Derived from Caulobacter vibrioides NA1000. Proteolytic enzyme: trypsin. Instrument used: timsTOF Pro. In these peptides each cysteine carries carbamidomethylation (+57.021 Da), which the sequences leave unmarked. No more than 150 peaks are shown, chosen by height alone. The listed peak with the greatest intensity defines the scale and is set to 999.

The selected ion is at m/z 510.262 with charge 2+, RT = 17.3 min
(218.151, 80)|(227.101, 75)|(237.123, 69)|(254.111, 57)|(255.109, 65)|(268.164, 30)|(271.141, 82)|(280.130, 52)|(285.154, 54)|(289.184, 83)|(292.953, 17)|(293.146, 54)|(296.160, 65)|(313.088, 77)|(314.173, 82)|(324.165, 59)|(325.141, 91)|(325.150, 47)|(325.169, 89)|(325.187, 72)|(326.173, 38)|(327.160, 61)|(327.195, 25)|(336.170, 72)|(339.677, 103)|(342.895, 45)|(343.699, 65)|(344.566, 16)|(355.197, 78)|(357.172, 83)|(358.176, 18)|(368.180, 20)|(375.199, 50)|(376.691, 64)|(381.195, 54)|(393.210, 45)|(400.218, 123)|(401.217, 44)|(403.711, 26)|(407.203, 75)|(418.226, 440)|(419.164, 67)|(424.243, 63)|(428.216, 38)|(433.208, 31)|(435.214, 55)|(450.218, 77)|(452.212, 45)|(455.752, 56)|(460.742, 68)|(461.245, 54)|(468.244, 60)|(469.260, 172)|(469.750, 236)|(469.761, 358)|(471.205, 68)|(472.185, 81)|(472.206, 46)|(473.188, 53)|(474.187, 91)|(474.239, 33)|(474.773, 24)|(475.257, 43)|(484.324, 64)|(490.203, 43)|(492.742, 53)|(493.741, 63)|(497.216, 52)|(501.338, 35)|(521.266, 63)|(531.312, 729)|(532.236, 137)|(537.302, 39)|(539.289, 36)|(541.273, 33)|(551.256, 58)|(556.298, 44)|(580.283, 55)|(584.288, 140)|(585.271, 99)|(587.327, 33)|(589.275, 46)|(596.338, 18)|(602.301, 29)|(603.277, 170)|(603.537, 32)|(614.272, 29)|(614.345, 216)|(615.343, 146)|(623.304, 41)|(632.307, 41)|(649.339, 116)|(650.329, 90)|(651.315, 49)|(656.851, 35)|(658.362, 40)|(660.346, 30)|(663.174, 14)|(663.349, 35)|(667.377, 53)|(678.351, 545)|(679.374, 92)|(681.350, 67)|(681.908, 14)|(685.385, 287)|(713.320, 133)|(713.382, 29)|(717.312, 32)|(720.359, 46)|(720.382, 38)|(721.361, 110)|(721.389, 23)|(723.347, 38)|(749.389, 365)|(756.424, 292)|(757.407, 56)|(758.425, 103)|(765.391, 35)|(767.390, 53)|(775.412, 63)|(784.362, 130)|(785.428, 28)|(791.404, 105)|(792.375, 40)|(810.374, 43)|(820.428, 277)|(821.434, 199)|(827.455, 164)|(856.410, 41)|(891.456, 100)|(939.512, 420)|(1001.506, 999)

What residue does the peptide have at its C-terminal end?
Lysine, symbol K.

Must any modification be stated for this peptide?
Yes. To be listed: oxidation on M5.

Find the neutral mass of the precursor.
It is 1018.509 Da, since (m/z − 1.00728) × 2 gives that value.

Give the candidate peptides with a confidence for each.
  QAAAM(+15.99)LEAAK | 0.99

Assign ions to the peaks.
- y2, 218.151
- b3-NH3, 254.111
- b3, 271.141
- y3, 289.184
- int. LEA-H2O, 296.160
- int. LEA, 314.173
- b4-H2O, 324.165
- b4-NH3, 325.150
- y6 2+, 339.677
- y7 2+, 375.199
- y4-H2O, 400.218
- y4, 418.226
- b5-H2O, 471.205
- b5-NH3, 472.185
- b5-H2O M+1, 472.206
- b5-NH3 M+1, 473.188
- y5, 531.312
- b6-H2O, 584.288
- b6-NH3, 585.271
- b6, 602.301
- y6-H2O, 660.346
- y6, 678.351
- y7-CH4SO, 685.385
- b7-H2O, 713.320
- y7, 749.389
- y8-CH4SO, 756.424
- b8-H2O, 784.362
- y8, 820.428
- y8 M+1, 821.434
- y9, 891.456

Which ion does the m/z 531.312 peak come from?
m/z 531.312 corresponds to y5, i.e. the last 5 residues (LEAAK), charge 1+.